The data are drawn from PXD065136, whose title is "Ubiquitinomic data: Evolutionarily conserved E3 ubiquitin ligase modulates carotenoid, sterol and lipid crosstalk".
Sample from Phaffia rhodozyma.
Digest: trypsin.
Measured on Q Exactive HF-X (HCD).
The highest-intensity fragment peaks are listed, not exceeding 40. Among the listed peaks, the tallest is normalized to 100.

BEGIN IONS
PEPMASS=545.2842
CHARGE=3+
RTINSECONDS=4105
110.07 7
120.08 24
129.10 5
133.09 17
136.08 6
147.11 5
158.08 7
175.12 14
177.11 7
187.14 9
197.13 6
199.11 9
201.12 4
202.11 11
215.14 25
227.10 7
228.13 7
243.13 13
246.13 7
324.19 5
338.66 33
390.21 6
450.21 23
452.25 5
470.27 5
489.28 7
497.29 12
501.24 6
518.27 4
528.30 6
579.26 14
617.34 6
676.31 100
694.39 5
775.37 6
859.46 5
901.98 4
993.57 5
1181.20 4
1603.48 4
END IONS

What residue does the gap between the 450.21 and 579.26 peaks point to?
The observed gap, 129.05, agrees with the residue mass of glutamate (E), 129.04.

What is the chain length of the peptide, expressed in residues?
13 amino acid residues.

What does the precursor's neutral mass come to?
The expression (m/z − 1.00728) × 3 evaluates to 1632.831 Da.

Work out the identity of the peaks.
175.12 = y1 +R, 450.21 = y4 +SMG, 579.26 = y5 +E, 676.31 = y6 +P, 338.66 = y6²⁺, 775.37 = y7 +V, 243.13 = b2 +EL, 859.46 = b6, 528.30 = b8²⁺ +VP, 324.19 = b3-H2O, 452.25 = b4-H2O, 694.39 = b5-H2O, 215.14 = a2, 197.13 = internal VP, 199.11 = internal PE-CO, 227.10 = internal PE, 228.13 = internal VQ, 390.21 = internal K[GG]F, 470.27 = internal VQK[GG], 489.28 = internal K[GG]FV, 518.27 = internal QK[GG]F, 617.34 = internal VQK[GG]F, 120.08 = F immonium

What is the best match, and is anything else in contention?
ELVQK[GG]FVPESMGR
Confidence in the match: 0.99

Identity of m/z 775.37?
Peak at m/z 775.37, assigned y7: the last 7 residues (VPESMGR), charge 1+.